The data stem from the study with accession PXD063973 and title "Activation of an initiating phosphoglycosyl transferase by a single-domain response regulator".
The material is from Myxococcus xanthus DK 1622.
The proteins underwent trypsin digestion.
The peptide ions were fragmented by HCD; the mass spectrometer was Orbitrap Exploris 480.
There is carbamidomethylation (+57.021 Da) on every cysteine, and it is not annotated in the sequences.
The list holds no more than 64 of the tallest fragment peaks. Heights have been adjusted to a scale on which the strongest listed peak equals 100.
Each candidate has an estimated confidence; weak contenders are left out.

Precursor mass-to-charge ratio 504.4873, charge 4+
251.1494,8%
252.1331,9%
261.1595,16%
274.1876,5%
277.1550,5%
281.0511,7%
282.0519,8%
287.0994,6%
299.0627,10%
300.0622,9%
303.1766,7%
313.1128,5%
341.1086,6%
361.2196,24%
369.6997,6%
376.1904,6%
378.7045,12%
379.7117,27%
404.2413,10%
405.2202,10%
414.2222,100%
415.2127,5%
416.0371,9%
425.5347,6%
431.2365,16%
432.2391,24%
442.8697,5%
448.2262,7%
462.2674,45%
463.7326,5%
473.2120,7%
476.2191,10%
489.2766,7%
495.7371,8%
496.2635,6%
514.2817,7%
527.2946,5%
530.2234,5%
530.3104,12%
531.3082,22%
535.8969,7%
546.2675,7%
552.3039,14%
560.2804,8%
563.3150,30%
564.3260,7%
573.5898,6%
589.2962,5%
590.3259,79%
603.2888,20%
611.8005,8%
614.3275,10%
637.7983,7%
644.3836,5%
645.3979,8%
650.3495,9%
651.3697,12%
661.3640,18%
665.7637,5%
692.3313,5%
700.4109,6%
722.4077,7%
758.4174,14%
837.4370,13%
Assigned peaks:
- 261.1595: b2
- 274.1876: y2
- 361.2196: y3
- 462.2674: y4
- 546.2675: b9++
- 563.3150: y5
- 564.3260: b5-H2O
- 603.2888: b10++
- 650.3495: y6
Candidate peptides:
* FILHADHEQNCSTTSVR, probability 0.90
Molecular formula: C84H131N27O29S; Monoisotopic mass: 2013.9327 Da; Matched intensity: 20%; Precursor neutral mass: 2013.920 Da; Cleavage: one end was not made by the enzyme; Residues whose order the peaks leave open: F1-I2, L3-Q9, V16-R17